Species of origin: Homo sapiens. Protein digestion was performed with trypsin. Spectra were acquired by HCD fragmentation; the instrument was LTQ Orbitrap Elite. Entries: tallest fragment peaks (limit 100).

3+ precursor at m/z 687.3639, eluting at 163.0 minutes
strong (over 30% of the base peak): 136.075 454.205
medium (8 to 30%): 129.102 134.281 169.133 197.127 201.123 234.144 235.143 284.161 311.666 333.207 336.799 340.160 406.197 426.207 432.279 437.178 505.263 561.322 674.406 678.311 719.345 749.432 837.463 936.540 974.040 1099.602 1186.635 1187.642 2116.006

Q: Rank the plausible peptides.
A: (pyro)-QLPGGQNPVSYVYLEVVSK
Confidence: 99%

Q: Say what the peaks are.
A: [(234.144, "y2 +SK"), (333.207, "y3 +V"), (432.279, "y4 +V"), (561.322, "y5 +E"), (674.406, "y6 +L"), (837.463, "y7 +Y"), (936.540, "y8 +V"), (1099.602, "y9 +Y"), (1186.635, "y10 +S"), (678.311, "b7"), (129.102, "y1-H2O"), (197.127, "a2"), (284.161, "int(PVS)"), (340.160, "int(QNP)"), (406.197, "int(YLE)"), (454.205, "int(PGGQN)"), (505.263, "int(VYLE)"), (136.075, "imm Y"), (1187.642, "y10 isotope")]

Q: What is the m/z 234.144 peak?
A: You are looking at y2 at m/z 234.144, which corresponds to the last 2 residues (SK), charge 1+.

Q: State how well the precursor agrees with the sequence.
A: Against the calculated m/z of 687.3615, the error is +3.5 ppm.

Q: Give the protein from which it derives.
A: Complement C5 (C5, P01031), residues 91 to 109.

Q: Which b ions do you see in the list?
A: b7.